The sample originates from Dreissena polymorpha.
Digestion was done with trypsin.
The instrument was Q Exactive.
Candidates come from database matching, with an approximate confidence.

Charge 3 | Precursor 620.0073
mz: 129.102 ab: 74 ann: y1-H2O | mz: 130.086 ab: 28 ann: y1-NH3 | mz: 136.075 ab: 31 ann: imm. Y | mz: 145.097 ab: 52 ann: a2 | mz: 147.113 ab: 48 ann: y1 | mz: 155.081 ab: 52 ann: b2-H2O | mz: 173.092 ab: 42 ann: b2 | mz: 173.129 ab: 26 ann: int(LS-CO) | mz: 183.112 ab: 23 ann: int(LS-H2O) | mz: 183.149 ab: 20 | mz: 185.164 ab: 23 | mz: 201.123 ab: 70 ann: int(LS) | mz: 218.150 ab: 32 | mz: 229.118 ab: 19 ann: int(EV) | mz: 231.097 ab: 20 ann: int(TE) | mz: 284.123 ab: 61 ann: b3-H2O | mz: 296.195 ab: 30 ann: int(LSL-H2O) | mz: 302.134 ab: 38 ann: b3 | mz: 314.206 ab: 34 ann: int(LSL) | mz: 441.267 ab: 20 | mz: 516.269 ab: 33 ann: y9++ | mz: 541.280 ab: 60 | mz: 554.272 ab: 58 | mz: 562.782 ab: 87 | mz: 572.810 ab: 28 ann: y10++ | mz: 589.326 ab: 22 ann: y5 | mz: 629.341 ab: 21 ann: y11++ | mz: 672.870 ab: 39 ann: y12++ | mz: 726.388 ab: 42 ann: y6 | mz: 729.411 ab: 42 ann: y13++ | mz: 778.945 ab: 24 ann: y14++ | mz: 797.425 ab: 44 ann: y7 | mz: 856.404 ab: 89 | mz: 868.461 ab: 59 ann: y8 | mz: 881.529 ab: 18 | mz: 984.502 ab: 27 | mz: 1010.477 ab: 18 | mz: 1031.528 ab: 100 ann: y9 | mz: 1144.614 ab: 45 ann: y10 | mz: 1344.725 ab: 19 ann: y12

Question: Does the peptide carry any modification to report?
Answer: No.

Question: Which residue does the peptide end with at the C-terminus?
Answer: K, lysine.

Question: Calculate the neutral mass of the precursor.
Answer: Applying (m/z − 1.00728) × 3 yields 1857.000 Da.

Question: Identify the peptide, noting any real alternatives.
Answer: ATEVLSLLYAAHQEGKK
Conf.: 99%
Competing matches: nothing close

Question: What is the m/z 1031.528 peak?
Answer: What appears at m/z 1031.528 is y9, namely the last 9 residues (YAAHQEGKK), charge 1+.

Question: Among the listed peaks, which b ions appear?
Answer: b2 and b3.